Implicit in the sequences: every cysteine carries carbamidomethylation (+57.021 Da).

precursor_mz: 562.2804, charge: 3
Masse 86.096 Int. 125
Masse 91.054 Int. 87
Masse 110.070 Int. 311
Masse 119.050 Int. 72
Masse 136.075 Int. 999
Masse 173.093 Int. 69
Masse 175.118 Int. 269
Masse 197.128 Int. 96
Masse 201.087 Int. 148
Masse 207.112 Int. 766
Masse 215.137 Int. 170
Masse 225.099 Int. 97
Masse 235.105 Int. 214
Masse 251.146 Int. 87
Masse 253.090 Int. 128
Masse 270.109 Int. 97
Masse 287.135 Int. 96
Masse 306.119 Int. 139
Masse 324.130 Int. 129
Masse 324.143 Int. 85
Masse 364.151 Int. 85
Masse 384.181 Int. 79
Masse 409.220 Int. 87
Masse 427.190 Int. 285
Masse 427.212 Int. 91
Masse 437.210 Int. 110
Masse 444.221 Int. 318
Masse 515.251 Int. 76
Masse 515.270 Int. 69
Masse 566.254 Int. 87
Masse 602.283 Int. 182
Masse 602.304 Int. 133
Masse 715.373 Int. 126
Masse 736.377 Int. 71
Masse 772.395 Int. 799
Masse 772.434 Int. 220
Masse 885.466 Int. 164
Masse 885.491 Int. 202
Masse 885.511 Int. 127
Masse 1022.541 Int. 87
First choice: YAEIADHLGLSAPGDR 0.99
Modifications: none
Calculated mass: 1683.8216 Da
Mass error: -1.4 ppm
Share of listed intensity explained: 70%
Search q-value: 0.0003
Observed mass: 1683.819 Da
Fragment assignments: 86.096 = L/I immonium | 110.070 = H immonium | 136.075 = Y immonium | 173.093 = internal-AE-CO | 175.118 = y1+ | 201.087 = internal-AE | 207.112 = a2+ | 235.105 = b2+ | 270.109 = internal-PGD | 324.130 = internal-ADH | 364.151 = b3+ | 427.190 = y4-NH3+ | 444.221 = y4+ | 515.251 = y5+ | 602.283 = y6+ | 715.373 = y7+ | 772.395 = y8+ | 885.491 = y9+ | 1022.541 = y10+

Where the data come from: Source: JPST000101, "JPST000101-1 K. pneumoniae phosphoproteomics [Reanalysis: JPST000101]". Sample source (organism): Klebsiella pneumoniae. Sample details: extract: phosphopeptide enrichment. Proteolysis: trypsin. Mass spectrometer: TripleTOF 5600.